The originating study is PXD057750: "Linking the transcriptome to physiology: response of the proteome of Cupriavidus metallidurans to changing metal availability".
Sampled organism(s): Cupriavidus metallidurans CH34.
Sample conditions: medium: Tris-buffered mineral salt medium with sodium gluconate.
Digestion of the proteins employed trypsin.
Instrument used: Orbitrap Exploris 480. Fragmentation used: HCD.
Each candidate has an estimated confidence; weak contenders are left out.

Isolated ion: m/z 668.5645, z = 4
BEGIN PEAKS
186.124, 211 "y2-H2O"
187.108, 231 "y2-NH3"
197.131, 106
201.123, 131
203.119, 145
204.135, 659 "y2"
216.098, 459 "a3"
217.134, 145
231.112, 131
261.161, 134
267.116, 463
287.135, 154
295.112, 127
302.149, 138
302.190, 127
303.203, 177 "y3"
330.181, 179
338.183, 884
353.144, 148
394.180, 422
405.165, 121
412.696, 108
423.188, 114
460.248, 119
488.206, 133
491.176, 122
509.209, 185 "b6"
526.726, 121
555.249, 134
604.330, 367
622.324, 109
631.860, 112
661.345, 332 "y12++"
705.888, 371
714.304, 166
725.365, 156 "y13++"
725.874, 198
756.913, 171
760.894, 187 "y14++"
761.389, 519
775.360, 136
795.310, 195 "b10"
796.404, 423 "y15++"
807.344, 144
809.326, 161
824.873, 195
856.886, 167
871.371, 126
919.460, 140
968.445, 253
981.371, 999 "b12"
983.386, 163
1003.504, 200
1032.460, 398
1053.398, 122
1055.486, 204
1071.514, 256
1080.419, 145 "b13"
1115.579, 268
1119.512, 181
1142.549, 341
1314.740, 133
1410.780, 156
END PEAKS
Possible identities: {"GDAGAHGDGGADVAAQN[Deamidated]GDRVTLDFVGK": "toss-up"}
Precursor neutral mass: 2670.229 Da